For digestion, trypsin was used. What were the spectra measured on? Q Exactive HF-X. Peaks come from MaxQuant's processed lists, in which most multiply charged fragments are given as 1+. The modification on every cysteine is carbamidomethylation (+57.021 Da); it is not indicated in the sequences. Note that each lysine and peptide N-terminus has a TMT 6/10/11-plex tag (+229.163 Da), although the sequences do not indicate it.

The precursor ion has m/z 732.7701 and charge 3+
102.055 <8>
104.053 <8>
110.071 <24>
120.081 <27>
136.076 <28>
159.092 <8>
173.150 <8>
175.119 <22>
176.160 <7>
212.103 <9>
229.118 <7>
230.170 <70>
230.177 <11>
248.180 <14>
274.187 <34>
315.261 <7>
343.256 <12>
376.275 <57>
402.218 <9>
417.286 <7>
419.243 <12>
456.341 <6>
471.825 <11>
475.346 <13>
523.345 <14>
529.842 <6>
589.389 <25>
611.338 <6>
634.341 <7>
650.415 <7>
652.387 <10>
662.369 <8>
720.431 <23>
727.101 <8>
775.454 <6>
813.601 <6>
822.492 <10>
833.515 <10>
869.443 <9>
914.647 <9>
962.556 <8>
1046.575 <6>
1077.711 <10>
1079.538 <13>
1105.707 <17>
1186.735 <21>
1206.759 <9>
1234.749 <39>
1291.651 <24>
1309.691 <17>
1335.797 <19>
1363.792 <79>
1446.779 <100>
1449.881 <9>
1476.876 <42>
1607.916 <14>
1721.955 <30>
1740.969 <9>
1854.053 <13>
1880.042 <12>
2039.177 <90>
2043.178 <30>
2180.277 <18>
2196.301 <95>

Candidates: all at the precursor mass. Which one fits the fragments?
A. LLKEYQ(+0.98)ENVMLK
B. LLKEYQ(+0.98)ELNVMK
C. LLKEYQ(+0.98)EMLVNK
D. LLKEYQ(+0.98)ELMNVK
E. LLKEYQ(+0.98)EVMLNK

LLKEYQ(+0.98)ELMNVK, choice D. Matching b and y ions: 12 for A, 14 for B, 14 for C, 18 for D and 12 for E.

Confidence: 99%
Annotation:
mz,ion
102.055,immonium E
104.053,immonium M
136.076,immonium Y
230.170,tag ion
315.261,a1
343.256,b1
376.275,y1
456.341,b2
471.825,b4(2+)
475.346,y2
589.389,y3
720.431,y4
727.101,p-17(3+)
813.601,b3
833.515,y5
962.556,y6
1077.711,a5
1105.707,b5
1206.759,a6
1234.749,b6
1335.797,a7
1363.792,b7
1476.876,b8
1607.916,b9
1721.955,b10
1740.969,y10
1854.053,y11
2196.301,p